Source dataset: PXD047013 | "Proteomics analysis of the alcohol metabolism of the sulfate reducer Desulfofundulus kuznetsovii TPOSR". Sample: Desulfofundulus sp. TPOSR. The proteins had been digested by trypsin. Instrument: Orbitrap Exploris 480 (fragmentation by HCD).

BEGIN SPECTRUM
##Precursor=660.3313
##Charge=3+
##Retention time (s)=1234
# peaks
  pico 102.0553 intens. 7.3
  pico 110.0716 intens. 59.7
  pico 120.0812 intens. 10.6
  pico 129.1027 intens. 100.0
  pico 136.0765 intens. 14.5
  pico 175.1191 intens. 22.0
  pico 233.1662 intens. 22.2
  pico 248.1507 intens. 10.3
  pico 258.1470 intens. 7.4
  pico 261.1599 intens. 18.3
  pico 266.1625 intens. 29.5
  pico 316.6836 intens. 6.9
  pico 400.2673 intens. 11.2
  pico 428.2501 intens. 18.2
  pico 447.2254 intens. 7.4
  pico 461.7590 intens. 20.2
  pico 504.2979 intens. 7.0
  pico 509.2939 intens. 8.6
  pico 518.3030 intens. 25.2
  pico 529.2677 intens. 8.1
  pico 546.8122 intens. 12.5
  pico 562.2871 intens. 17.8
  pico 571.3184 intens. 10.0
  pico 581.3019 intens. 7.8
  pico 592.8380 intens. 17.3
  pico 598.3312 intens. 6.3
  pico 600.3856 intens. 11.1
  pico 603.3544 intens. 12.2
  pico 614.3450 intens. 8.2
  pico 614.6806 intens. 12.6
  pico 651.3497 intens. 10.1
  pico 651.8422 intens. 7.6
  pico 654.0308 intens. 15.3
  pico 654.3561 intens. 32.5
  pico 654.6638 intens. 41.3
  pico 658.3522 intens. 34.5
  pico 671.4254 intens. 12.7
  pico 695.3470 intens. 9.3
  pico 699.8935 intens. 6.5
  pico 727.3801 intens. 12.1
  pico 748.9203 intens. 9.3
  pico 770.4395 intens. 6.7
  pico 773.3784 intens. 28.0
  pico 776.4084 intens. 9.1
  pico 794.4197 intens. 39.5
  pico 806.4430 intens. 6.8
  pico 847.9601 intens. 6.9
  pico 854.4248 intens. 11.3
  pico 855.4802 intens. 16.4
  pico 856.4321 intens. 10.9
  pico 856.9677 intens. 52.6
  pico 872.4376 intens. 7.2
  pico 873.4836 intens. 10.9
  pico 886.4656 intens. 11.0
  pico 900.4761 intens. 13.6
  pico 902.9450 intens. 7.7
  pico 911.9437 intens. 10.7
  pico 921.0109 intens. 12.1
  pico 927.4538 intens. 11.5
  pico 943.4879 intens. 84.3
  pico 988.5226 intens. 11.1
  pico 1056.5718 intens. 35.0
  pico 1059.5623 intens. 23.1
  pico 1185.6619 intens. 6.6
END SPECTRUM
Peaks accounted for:
102.0553  E immonium
136.0765  Y immonium
175.1191  y1
316.6836  y4++
562.2871  y8++
581.3019  b6-NH3
598.3312  b6
654.6638  parent-NH3+++
727.3801  b7
854.4248  y14++
856.4321  b8
872.4376  y6-NH3
902.9450  b15++
911.9437  y15++
927.4538  b9
Candidates:
#1 RDLGGVEEAYQEVW(+15.99)RR: likely, 70%